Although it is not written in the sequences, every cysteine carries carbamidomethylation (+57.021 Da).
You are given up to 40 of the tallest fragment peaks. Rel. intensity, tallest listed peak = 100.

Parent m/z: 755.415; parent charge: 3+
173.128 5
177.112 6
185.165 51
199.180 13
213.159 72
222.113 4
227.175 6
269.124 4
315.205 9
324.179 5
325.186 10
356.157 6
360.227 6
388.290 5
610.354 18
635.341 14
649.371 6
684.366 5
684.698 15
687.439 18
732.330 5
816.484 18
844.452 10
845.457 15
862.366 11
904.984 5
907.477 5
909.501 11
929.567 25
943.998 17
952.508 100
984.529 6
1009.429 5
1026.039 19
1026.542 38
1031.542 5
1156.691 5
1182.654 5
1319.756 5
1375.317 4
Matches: {"VLFPGNSTQYNILEGLEKLK as its M+1 isotope": "highly likely"}
Elemental formula: C104H167N25O31
Calculated mass: 2262.2260 Da
Intensity explained: 74%
Cleavages seen: 8 of 19
Measured neutral mass: 2263.223 Da (M+1 peak)
Residues whose order the peaks leave open: V1-L2, P4-Q9, N11-I12, G15-E17, K18-K20
Ion assignments: 185.165: a2 | 199.180: internal IL-CO | 213.159: b2 | 227.175: internal IL | 269.124: internal PGN | 356.157: internal PGNS | 360.227: b3 | 388.290: y3 | 635.341: y17^3+ | 684.366: y18^3+ | 684.698: y18^3+ isotope | 687.439: y6 | 816.484: y7 | 929.567: y8 | 943.998: y17-NH3^2+ | 952.508: y17^2+ | 1026.039: y18^2+ | 1026.542: y18^2+ isotope | 1156.691: y10 | 1319.756: y11

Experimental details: Biological source: Homo sapiens. The study maps TNF-alpha signaling in A549 human lung carcinoma cells using SILAC-based quantitative proteomics: a phosphoproteome time course, ubiquitin remnant (diGly) profiling after 5 and 15 min TNF-alpha, and temporal pull-downs of the FLAG-TNF receptor signaling complex. A further SILAC pull-down compares the complex after SPATA2 knockdown with control siRNA. Each run holds a mix of SILAC-labelled conditions. SILAC-labelled A549 cells stimulated with TNF-alpha; tryptic digests enriched for phosphopeptides (TiO2) or diGly peptides (anti-K-GG, SCX fractions); FLAG-TNF receptor complex pull-downs separated by SDS-PAGE with in-gel digestion; LC-MS/MS on Q Exactive. Recorded for this sample: strain: A549; material: cells; treatment: TNF-alpha; extract: FLAG-TNF receptor complex pull-down, in-gel digestion; method: SILAC labelling; fraction: 1. Enzyme: trypsin. Precursor fragmentation: HCD.